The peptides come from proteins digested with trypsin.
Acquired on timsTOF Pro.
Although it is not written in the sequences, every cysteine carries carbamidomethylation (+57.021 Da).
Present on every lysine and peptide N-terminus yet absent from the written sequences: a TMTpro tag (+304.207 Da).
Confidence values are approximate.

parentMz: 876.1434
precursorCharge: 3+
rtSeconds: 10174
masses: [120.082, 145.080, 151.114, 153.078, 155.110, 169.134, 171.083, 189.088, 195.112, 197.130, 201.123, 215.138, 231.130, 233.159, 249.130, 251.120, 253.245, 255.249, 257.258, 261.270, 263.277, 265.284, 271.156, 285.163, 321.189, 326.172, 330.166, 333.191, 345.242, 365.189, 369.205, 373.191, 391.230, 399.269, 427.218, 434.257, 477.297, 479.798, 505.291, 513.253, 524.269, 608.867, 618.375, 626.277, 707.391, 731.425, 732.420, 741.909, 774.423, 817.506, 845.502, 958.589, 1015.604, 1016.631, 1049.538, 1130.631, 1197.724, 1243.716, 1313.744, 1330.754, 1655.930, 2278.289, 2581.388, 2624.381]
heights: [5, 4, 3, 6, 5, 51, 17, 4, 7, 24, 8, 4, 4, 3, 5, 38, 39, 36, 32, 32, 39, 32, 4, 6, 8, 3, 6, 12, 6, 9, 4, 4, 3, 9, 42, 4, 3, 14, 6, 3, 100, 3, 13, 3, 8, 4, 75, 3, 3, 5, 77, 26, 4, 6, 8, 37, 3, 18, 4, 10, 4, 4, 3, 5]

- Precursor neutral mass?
  2625.408 Da, which is the difference m/z − 1.00728 multiplied by 3.

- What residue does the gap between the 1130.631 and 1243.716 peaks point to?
  Here the gap is 113.085, a match for leucine or isoleucine (L/I) with its residue mass of 113.084.

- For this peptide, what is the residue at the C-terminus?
  Aspartate (D).

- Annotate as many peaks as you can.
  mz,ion
330.166,y3
427.218,y4
524.269,y5
434.257,b1
505.291,b2
618.375,b3
732.420,b4
845.502,b5
958.589,b6
1015.604,b7
1130.631,b8
1243.716,b9
1330.754,b10
477.297,a2
817.506,a5
189.088,ST internal
195.112,PP internal
201.123,IS internal
391.230,PVPP internal

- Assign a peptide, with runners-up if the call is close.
  EALNIIGDISTSTVSTPVPPPVD, probability 0.99

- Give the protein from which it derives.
  dynamin GTPase (I79_005867, G3H6B2), residues 746 to 768; number of other genes with the same peptide: 2.

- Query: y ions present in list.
  y3, y4 and y5.

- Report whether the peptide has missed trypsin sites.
  It has none.

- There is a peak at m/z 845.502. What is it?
  The peak at m/z 845.502 is b5: the first 5 residues (EALNI), charge 1+.